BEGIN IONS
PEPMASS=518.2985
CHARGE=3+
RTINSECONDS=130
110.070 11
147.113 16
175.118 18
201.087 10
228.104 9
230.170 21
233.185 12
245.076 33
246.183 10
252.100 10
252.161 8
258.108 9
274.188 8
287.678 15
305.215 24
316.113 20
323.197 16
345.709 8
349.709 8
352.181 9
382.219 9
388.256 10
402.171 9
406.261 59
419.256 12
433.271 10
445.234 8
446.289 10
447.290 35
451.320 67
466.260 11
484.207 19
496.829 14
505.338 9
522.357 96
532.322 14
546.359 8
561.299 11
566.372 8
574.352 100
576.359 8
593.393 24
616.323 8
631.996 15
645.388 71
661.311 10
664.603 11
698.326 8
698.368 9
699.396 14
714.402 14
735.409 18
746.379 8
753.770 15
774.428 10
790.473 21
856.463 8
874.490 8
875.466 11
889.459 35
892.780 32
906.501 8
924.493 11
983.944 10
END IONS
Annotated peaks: 451.320 (y(1)), 522.357 (y(2)), 593.393 (y(3)), 406.261 (b(1)), 574.352 (b(3)), 645.388 (b(4)), 774.428 (b(5)), 889.459 (b(6)), 546.359 (a(3)), 201.087 (int. AE), 245.076 (int. ED), 258.108 (int. DAA), 316.113 (int. AED), 484.207 (int. PAAED), 305.215 (tag ion)
Top candidate: [TMTpro]-TPAAEDAAAK[TMTpro]
Conf.: very high, 99%
Mods: a TMTpro tag on the N-terminus and a TMTpro tag on K10; Chemical formula: C55[13C]14H115N13[15N]4O22; Calculated monoisotopic mass: 1551.8754 Da; Explained intensity: 50%; Bond coverage: 8 of 9; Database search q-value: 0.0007; Protein: Neuromodulin (GAP43, P17677); Protein's organism: Homo sapiens; Precursor neutral mass: 1551.874 Da; Cleavage: one end was not made by the enzyme; Residues whose order the peaks leave open: P2-A3

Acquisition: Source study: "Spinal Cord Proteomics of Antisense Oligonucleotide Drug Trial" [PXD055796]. Material from Homo sapiens was analysed. Recorded for this sample: run type: fraction series; material: spinal cord tissue; extract: high-pH reversed-phase peptide fraction; fraction: 60. enzyme=trypsin. The peptide ions were fragmented by HCD; the mass spectrometer was Orbitrap Astral.